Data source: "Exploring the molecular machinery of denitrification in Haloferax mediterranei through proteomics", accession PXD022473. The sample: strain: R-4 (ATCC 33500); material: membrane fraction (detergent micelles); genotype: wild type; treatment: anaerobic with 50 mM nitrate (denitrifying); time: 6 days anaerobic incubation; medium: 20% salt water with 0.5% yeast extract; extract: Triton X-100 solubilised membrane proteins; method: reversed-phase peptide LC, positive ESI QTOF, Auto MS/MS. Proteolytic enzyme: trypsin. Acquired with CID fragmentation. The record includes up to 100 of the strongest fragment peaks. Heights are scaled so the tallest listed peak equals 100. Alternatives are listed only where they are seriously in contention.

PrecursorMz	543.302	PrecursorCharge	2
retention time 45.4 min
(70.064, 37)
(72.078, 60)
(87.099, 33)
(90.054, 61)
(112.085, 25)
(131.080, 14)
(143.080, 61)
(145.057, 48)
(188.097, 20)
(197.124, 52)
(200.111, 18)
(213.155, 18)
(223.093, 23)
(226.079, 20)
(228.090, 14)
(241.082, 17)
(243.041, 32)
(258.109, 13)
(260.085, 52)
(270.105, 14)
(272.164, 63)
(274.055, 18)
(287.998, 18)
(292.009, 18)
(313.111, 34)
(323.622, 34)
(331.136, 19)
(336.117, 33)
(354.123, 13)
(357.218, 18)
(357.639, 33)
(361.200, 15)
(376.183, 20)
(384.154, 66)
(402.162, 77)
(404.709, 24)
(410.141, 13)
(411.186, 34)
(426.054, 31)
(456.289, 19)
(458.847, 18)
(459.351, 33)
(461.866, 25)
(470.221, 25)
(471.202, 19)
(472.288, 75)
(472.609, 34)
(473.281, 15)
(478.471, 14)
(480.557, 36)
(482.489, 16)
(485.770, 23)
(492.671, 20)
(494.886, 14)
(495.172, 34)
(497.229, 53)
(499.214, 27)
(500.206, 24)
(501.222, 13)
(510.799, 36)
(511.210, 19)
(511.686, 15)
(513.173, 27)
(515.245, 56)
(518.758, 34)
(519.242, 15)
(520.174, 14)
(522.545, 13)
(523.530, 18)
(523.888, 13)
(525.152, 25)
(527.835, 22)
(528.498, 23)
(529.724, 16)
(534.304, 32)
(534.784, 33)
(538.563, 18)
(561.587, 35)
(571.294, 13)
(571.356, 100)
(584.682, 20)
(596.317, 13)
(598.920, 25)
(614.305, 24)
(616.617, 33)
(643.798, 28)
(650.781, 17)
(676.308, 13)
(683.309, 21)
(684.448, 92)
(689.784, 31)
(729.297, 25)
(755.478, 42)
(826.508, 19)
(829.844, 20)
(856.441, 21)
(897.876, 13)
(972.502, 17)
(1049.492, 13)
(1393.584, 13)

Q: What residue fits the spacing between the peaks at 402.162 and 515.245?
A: The gap comes to 113.083. The residue that fits is leucine or isoleucine (L/I), residue mass 113.084.

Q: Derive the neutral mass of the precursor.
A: Evaluating 2 × (m/z − 1.00728) gives 1084.589 Da.

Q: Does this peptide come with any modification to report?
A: No, none.

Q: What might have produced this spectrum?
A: SGDAAIVTVRP [0.99]

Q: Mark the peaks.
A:
  571.356 y5
  684.448 y6
  402.162 b5
  472.288 y4
  384.154 b5-H2O
  515.245 b6
  497.229 b6-H2O
  260.085 b3
  755.478 y7
  70.064 P immonium
  313.111 b4-H2O
  534.784 p-NH3 2+
  112.085 R-NH3 immonium
  485.770 b10 2+
  826.508 y8
  258.109 internal DAA

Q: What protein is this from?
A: Elongation factor 1-alpha (tef1A, I3R1H3), residues 373 to 383.

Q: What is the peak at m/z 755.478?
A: m/z 755.478 is y7: the last 7 residues (AIVTVRP), charge 1+.

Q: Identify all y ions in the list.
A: y4, y5, y6, y7 and y8.